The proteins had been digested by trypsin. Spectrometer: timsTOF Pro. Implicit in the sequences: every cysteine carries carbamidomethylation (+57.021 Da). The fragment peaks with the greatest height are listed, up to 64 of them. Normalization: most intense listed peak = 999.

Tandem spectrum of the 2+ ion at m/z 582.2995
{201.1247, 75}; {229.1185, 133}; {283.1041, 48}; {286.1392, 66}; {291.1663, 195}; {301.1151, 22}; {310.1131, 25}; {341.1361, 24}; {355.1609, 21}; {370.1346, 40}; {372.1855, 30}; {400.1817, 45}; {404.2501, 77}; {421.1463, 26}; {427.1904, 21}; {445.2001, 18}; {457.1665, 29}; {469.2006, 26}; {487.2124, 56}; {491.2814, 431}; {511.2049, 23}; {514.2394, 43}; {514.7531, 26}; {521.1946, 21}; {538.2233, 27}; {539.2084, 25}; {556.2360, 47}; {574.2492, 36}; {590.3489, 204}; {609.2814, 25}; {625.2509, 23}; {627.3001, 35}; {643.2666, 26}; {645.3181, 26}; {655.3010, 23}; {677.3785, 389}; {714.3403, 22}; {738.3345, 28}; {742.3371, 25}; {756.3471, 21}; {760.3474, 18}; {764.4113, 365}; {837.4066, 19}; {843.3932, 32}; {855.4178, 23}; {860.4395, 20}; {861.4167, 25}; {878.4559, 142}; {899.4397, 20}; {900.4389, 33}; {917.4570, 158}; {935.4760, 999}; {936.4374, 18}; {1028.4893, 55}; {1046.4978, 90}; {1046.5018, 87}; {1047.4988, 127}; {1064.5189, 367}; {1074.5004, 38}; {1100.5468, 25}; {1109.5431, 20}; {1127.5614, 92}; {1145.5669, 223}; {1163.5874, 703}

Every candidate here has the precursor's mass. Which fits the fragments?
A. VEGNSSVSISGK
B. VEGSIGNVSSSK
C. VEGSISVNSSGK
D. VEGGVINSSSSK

It is A, VEGNSSVSISGK. The counts of b and y ions that match are 15 for A, 5 for B, 6 for C and 6 for D.

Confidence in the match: 99%
Labelled peaks:
| m/z | ion |
|---|---|
| 935.4760 | y10 |
| 1163.5874 | p |
| 491.2814 | y5 |
| 677.3785 | y7 |
| 1064.5189 | y11 |
| 764.4113 | y8 |
| 590.3489 | y6 |
| 291.1663 | y3 |
| 878.4559 | y9 |
| 229.1185 | b2 |
| 1047.4988 | y11-NH3 |
| 1046.5018 | y11-H2O |
| 404.2501 | y4 |
| 201.1247 | a2 |
| 286.1392 | b3 |
| 487.2124 | b5 |
| 283.1041 | int. EGN-H2O |
| 556.2360 | b6-H2O |
| 400.1817 | b4 |
| 574.2492 | b6 |
| 372.1855 | a4 |
| 469.2006 | b5-H2O |
| 742.3371 | b8-H2O |
| 655.3010 | b7-H2O |
| 855.4178 | b9-H2O |
| 301.1151 | int. EGN |
| 860.4395 | y9-H2O |
| 760.3474 | b8 |